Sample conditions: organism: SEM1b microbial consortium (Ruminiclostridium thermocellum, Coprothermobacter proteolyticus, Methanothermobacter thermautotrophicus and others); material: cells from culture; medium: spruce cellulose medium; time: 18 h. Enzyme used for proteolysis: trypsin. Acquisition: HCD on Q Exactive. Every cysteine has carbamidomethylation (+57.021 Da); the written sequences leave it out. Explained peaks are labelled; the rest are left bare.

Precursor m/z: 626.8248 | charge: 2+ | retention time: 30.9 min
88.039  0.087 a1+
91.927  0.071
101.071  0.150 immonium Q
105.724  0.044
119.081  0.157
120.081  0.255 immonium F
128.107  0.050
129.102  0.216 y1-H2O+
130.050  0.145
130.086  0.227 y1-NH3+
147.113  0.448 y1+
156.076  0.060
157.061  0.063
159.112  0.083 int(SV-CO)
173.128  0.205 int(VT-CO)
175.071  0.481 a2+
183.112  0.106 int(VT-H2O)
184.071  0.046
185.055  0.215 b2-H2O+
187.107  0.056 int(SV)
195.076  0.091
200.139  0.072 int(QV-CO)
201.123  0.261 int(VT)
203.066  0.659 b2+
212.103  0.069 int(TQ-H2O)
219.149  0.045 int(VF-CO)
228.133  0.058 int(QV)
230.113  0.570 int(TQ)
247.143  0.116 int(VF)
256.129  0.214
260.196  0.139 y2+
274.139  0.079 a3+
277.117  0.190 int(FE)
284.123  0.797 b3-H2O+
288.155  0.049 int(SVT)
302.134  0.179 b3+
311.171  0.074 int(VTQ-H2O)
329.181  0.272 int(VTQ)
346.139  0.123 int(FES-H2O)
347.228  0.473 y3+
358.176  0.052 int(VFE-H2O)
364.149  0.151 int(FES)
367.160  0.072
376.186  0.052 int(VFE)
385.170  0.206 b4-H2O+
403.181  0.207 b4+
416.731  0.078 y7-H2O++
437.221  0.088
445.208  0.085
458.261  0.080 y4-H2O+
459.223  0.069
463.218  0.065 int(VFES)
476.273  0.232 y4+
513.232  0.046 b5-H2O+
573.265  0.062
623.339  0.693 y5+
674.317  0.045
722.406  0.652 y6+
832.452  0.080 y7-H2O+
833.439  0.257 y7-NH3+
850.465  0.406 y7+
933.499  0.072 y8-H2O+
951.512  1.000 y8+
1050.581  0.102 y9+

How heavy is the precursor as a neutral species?
A neutral mass of 1251.635 Da follows from (m/z − 1.00728) × 2.

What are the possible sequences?
DSVTQVFESIK (0.99)

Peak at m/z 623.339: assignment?
It is y5+ at m/z 623.339: the last 5 residues (FESIK), charge 1+.

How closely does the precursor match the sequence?
The computed m/z is 626.8246; the error is therefore +0.3 ppm.

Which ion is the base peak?
Ion: y8+. m/z: 951.512. Corresponds to the last 8 residues (TQVFESIK), charge 1+.